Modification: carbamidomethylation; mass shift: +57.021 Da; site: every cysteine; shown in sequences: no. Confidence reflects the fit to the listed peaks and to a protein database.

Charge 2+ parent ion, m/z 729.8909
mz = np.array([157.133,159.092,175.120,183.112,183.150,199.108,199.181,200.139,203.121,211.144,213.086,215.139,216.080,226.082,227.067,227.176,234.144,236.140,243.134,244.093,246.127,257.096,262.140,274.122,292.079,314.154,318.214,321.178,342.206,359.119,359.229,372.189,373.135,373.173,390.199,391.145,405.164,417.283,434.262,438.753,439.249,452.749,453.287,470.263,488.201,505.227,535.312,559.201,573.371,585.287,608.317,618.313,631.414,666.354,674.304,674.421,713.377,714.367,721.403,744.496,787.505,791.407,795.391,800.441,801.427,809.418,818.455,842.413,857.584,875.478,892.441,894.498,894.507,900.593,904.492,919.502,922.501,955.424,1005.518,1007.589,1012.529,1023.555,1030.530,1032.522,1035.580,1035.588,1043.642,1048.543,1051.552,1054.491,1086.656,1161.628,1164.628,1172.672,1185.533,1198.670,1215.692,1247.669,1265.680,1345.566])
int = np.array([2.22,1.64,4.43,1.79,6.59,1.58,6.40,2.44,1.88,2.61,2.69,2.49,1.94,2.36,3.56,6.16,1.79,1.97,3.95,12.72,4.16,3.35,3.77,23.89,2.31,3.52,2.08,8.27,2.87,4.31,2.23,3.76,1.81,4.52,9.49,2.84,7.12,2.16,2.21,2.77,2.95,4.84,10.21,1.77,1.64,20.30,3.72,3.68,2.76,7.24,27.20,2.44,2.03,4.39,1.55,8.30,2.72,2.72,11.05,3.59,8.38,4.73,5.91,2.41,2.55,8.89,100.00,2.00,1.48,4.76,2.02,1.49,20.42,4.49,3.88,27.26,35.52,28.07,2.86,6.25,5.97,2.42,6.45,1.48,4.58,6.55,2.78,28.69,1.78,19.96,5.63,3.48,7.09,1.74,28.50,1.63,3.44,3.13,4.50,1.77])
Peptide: DQEGEIITGVVK(+43.01)K
Confidence in the match: 30%
Close rivals: DQEGEIITGVVKK(+43.01) (prob. 10%)
The doubt is over which residue is modified.
Explained peaks, taking the likeliest candidate: 318.214 [y2], 417.283 [y3], 573.371 [y5], 674.421 [y6], 787.505 [y7], 900.593 [y8], 1086.656 [y10], 1215.692 [y11], 244.093 [b2], 373.135 [b3], 559.201 [b5], 535.312 [y10-NH3 2+], 1198.670 [y11-NH3], 226.082 [b2-H2O], 227.067 [b2-NH3]

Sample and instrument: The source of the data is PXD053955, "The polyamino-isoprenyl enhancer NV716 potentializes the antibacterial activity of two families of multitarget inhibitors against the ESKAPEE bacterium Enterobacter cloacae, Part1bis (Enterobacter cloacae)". Material from Enterobacter cloacae was analysed. The sample: strain: ATCC 23355; material: cell lysate; extract: streptavidin enrichment of click-labelled proteins. Digestion protease: trypsin. The experiment used Q Exactive Plus as its mass spectrometer. Processing: isotope clusters collapsed and converted to charge 1; other peaks left as measured.